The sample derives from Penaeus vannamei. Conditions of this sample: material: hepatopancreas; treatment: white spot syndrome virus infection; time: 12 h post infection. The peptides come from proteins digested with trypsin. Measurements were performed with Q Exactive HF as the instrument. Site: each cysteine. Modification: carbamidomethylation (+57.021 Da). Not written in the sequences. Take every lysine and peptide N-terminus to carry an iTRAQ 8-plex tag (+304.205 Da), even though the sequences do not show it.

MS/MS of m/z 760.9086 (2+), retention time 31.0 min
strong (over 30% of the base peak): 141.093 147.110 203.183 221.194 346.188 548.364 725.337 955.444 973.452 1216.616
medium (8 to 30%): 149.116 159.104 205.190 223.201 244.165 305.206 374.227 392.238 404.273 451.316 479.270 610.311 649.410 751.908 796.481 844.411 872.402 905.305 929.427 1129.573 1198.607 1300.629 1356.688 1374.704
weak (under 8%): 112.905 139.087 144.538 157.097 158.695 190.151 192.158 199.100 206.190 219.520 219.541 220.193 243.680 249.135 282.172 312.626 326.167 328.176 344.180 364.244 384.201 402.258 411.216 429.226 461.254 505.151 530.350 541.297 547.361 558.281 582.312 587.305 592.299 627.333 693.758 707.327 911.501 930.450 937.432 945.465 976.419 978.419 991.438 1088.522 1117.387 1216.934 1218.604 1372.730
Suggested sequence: SSMDFTPK [0.99]
Monoisotopic mass: 1519.8166 Da
Precursor error: -9.2 ppm
Intensity explained: 38%
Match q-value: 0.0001
Neutral mass: 1519.803 Da
Specificity: one end was not made by the enzyme
Labelled peaks: 548.364 is y2; 725.337 is b4; 955.444 is b6-H2O; 973.452 is b6; 392.238 is b1; 305.206 is tag ion; 872.402 is b5; 451.316 is y1; 796.481 is y4; 479.270 is b2; 751.908 is precursor-H2O²⁺; 1129.573 is y7; 610.311 is b3; 844.411 is a5; 649.410 is y3; 582.312 is a3; 592.299 is b3-H2O; 461.254 is b2-H2O; 911.501 is y5; 530.350 is y2-H2O; 364.244 is a1; 707.327 is b4-H2O